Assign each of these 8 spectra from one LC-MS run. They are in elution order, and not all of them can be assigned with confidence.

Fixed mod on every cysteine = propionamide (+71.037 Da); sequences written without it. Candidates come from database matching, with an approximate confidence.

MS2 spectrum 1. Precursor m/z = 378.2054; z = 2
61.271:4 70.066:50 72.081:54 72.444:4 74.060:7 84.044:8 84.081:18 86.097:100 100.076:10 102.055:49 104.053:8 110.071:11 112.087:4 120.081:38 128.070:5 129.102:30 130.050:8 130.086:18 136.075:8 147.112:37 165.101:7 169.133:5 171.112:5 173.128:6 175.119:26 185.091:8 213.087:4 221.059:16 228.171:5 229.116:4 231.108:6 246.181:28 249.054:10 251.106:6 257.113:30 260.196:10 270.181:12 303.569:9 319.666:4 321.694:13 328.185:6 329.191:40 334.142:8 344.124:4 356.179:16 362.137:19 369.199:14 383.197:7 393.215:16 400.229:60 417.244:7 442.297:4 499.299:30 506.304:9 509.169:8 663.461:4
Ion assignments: 400.229 (y4), 72.081 (immonium V), 70.066 (immonium P), 102.055 (immonium E), 329.191 (y3), 257.113 (b2), 499.299 (y5), 175.119 (y1), 356.179 (b3), 369.199 (precursor-H2O++), 100.076 (a1), 84.044 (immonium E-H2O), 328.185 (a3), 128.070 (b1), 112.087 (immonium R-NH3), 229.116 (a2)
Rank 1: (fo)-VEVAPGR
How sure: 90%
Molecular formula: C32H54N10O11
Calculated monoisotopic mass: 754.3974 Da
Matched intensity: 43%
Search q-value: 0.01
Protein's organism: Bos taurus
Order taken from the database: P5-G6

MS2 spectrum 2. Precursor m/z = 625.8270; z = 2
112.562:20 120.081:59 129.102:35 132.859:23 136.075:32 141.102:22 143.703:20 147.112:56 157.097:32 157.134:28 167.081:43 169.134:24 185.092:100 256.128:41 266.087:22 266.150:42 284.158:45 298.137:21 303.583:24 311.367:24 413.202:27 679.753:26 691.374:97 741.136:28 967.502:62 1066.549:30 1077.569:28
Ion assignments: 185.092 (b2), 691.374 (y6), 120.081 (immonium F), 147.112 (y1), 284.158 (b3), 167.081 (b2-H2O), 266.150 (b3-H2O), 129.102 (y1-H2O), 136.075 (immonium Y), 157.097 (a2), 1066.549 (y9), 413.202 (b4)
Rank 1: PSVEFPGNLYK
How sure: 99%
Molecular formula: C59H87N13O17
Calculated monoisotopic mass: 1249.6343 Da
Matched intensity: 59%
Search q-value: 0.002
Protein's organism: Bos taurus
Order taken from the database: P1-S2, P6-Y10

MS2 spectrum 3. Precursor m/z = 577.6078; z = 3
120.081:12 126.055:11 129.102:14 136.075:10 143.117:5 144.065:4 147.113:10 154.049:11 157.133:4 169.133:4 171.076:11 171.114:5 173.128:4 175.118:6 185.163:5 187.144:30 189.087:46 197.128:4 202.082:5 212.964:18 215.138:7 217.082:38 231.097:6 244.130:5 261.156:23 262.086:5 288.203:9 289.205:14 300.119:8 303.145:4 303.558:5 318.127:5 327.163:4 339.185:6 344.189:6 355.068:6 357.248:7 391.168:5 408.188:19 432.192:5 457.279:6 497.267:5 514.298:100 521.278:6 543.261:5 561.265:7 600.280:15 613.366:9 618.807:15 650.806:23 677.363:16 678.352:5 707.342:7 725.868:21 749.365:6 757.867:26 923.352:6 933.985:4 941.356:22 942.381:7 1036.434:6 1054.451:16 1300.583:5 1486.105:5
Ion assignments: 514.298 (y5-CH4SO), 189.087 (a2), 217.082 (b2), 187.144 (internal-TI-CO), 757.867 (y13++), 261.156 (y2), 650.806 (y11++), 941.356 (b8), 725.868 (y13-CH4SO++), 408.188 (y3), 1054.451 (b9), 677.363 (y6), 600.280 (y10++), 618.807 (y11-CH4SO++), 129.102 (y1-H2O), 147.113 (y1), 613.366 (y6-CH4SO), 300.119 (b3-H2O), 707.342 (y12++), 215.138 (internal-TI), 561.265 (y5-NH3), 521.278 (y4), 923.352 (b8-H2O), 344.189 (y3-CH4SO), 339.185 (y6++), 1036.434 (b9-H2O), 749.365 (y13-NH3++), 231.097 (internal-ET), 391.168 (y3-NH3), 262.086 (internal-M(ox)N), 171.114 (internal-GL), 1300.583 (y11), 318.127 (b3), 143.117 (internal-GL-CO), 432.192 (internal-GLM(ox)N), 244.130 (y2-NH3), 197.128 (internal-TI-H2O)
Rank 1: SETITEEELVGLM(ox)NK, carrying a sodium ion in place of a proton (+21.982 Da) at an undetermined site
How sure: 90%

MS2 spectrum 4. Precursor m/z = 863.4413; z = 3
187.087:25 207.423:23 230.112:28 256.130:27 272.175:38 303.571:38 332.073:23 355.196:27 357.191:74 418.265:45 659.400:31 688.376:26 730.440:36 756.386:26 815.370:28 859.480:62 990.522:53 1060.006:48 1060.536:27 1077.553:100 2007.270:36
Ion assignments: 1077.553 (y10), 357.191 (b3), 859.480 (y8), 990.522 (y9), 1060.006 (y20++), 418.265 (y4), 730.440 (y7), 659.400 (y6), 1060.536 (y10-NH3), 756.386 (b14++), 688.376 (y13++)
Rank 1: VAWIN(deam)GKQEEGANLSMEALQASLK
How sure: 75%
Other contenders: VAWINGKQEEGAN(deam)LSMEALQASLK - 10%; none of these - 15%
Protein's organism: Bos taurus

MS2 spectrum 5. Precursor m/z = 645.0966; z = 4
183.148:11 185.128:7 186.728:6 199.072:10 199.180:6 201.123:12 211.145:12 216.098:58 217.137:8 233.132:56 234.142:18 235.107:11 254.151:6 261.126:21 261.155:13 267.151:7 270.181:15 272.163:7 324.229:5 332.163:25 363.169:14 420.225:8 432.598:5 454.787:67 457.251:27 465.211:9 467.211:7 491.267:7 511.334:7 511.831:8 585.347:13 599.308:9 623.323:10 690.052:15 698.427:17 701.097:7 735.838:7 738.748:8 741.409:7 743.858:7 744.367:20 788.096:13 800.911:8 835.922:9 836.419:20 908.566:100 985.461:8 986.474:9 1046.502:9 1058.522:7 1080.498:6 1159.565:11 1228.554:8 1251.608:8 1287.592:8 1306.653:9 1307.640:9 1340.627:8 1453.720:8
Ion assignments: 908.566 (y8), 454.787 (y8++), 216.098 (b2), 457.251 (y4), 698.427 (y6), 363.169 (b3), 585.347 (y5), 199.072 (b2-NH3), 511.831 (y9++ 13C), 738.748 (y19+++), 511.334 (y9++), 324.229 (internal-LLP)
Rank 1: TNFFGTRDVCTELLPLIKPQGR as its M+1 isotope
How sure: 90%
Molecular formula: C115H186N32O33S
Calculated monoisotopic mass: 2575.3581 Da
Matched intensity: 39%
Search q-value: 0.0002
Protein's organism: Bos taurus
Order taken from the database: T1-N2, F4-L13, P15-L16, P19-R22

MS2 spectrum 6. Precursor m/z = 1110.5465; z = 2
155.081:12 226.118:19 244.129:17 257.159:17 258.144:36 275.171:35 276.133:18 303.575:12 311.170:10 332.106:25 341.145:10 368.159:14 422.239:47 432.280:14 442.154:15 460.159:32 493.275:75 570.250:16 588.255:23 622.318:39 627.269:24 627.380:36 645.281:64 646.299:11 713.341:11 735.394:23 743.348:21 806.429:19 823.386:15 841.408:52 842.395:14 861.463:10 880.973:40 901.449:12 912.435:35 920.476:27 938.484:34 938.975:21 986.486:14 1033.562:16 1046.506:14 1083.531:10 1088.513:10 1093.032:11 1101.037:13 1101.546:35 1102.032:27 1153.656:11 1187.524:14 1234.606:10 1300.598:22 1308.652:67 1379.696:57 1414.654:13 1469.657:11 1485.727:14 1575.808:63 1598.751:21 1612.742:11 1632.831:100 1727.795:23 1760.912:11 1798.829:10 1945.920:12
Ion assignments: 1632.831 (y15), 493.275 (y4), 1308.652 (y11), 645.281 (b7), 1575.808 (y14), 1379.696 (y12), 841.408 (b9), 422.239 (y3), 880.973 (y16++), 622.318 (y5), 258.144 (y2-NH3), 275.171 (y2), 912.435 (b10), 1101.546 (precursor-H2O++), 938.484 (y17++), 460.159 (b5), 920.476 (y8), 1102.032 (precursor-NH3++), 332.106 (internal-TDD), 627.269 (b7-H2O), 735.394 (y6), 1727.795 (b17), 588.255 (b6), 1300.598 (b13), 743.348 (b15++), 1598.751 (b16), 806.429 (y7), 276.133 (internal-FQ), 244.129 (internal-DK), 257.159 (y2-H2O), 570.250 (b6-H2O), 1033.562 (y9), 442.154 (b5-H2O), 823.386 (b9-H2O), 1046.506 (y19++), 1187.524 (b12), 1414.654 (b14), 1945.920 (b19), 155.081 (internal-GP), 1760.912 (y16), 1798.829 (b18), 1234.606 (y10-NH3)
Rank 1: GATDDKGPVAGW(diox)INALEAFQK
How sure: 90%
Molecular formula: C98H150N26O33
Calculated monoisotopic mass: 2219.0859 Da
Matched intensity: 81%
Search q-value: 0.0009
Protein's organism: Bos taurus
Order taken from the database: G1-A2, T3-D4, P8-V9, G11-W12, Q20-K21

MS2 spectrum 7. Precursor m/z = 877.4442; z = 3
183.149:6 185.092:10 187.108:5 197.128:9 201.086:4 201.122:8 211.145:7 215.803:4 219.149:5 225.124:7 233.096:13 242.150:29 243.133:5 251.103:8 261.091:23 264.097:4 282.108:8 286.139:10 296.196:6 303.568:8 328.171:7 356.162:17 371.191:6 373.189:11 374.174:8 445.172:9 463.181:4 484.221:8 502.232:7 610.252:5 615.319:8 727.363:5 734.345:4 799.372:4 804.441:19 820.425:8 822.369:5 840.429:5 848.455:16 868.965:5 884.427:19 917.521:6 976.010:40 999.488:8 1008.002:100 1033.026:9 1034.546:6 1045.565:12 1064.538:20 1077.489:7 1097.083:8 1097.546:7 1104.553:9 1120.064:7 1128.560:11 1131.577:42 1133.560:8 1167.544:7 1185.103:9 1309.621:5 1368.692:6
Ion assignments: 1008.002 (y18++), 1131.577 (y10), 976.010 (y18-CH4SO++), 242.150 (internal-IQ), 261.091 (b2), 1064.538 (y19++), 356.162 (b3-H2O), 848.455 (y7), 233.096 (a2), 373.189 (internal-MIQ), 1128.560 (y20++), 1185.103 (y21++), 374.174 (b3), 615.319 (b5), 999.488 (y18-NH3++), 484.221 (b4-H2O), 1120.064 (y20-NH3++), 502.232 (b4), 1097.546 (b20-H2O++), 211.145 (internal-LP), 1034.546 (y9), 183.149 (internal-LP-CO)
Rank 1: EMIQLPGTRPM(ox)LDPADFLGLQDR as its M+1 isotope
How sure: 60%
Other contenders: EMIQLP(ox)GTRPMLDPADFLGLQDR as its M+1 isotope - 25%
Protein's organism: Bos taurus

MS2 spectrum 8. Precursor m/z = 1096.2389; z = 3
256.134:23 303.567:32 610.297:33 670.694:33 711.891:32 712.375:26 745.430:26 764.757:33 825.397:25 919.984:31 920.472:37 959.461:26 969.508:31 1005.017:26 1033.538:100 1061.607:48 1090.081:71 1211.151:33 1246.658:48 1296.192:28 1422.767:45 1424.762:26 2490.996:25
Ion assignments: 1033.538 (b20++), 1090.081 (b21++), 1061.607 (b10), 1246.658 (b24++), 1422.767 (b13), 1211.151 (b23++), 610.297 (b6), 711.891 (b13++), 919.984 (b17++), 969.508 (b18++), 1296.192 (b25++), 1005.017 (b19++)
Rank 1: SGTHNIKPLLPYTPGFDVAGIIEAVGESVSAF
How sure: 90%
Molecular formula: C151H232N36O46
Calculated monoisotopic mass: 3285.6921 Da
Matched intensity: 63%
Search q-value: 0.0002
Protein's organism: Bos taurus
Order taken from the database: S1-I6, K7-L10, P11-T13, P14-D17, I22-E23, G26-F32

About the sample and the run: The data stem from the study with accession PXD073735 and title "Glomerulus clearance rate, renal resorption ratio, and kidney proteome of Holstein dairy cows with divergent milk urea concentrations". The sample was sourced from Bos taurus. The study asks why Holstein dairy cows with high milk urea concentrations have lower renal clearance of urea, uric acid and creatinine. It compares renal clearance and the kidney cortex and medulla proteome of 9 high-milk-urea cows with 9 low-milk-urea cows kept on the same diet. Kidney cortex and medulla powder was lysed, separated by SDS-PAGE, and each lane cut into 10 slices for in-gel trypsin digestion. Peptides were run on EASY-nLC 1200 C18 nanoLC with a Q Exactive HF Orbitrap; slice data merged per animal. Sample conditions: strain: German Holstein; material: kidney cortex and medulla; medium: total mixed ration, 15% crude protein. Digestion: trypsin. The mass spectrometer was Q Exactive HF.